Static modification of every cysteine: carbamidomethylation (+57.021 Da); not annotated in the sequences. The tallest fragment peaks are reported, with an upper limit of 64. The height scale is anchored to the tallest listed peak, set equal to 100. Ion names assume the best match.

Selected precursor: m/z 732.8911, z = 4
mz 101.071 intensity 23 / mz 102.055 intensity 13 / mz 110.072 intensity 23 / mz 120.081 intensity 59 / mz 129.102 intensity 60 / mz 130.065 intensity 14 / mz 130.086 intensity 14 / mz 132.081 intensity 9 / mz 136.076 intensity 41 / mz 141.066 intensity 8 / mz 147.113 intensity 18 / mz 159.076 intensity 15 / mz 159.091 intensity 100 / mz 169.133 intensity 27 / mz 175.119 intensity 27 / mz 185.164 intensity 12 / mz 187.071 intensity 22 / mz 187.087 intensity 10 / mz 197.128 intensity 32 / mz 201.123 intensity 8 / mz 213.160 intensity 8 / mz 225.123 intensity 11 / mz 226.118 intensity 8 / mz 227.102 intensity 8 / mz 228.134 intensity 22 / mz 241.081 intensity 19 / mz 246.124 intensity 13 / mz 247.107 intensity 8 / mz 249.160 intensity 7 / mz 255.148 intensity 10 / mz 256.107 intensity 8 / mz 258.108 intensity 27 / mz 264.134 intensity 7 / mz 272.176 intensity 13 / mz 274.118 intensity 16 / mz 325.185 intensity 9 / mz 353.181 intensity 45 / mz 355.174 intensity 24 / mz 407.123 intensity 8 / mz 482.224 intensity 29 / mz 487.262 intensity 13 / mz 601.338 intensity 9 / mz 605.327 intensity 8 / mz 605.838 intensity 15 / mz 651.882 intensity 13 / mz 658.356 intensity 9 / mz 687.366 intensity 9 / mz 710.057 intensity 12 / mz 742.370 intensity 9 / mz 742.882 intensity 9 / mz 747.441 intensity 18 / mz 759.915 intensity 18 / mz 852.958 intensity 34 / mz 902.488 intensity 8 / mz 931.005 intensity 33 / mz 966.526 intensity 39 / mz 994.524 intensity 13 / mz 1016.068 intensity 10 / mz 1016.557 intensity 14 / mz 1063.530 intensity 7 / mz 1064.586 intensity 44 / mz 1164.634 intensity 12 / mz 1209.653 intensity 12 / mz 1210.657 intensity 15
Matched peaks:
  175.12 y1
  651.88 y11^2
  759.92 y13^2
  852.96 y14^2
  902.49 y15^2
  931.01 y16^2
  966.53 y17^2
  1016.07 y18^2
  1064.59 y19^2
  710.06 y19^3
  355.17 b3-H2O
  228.13 int VAG
  325.19 int PVAG
  101.07 immonium Q
  102.06 immonium E
  120.08 immonium F
  159.09 immonium W
Best hit: VSWLGEEPVAGVWSEKGQVEVFALRR
Estimated confidence: 90%
PTMs: none; Formula: C134H206N36O38; Monoisotopic mass: 2927.5294 Da; Precursor mass error: +2.0 ppm; Matched intensity: 40%; Cleavages seen: 9 of 25; Protein's organism: Homo sapiens

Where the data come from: Sampled organism(s): Homo sapiens. Experimental condition: material: primary fibroblasts; treatment: interleukin 1-beta; extract: cytoplasmic fraction; method: Q Exactive, data-dependent, label-free. The digesting enzyme was trypsin. Precursor fragmentation: HCD.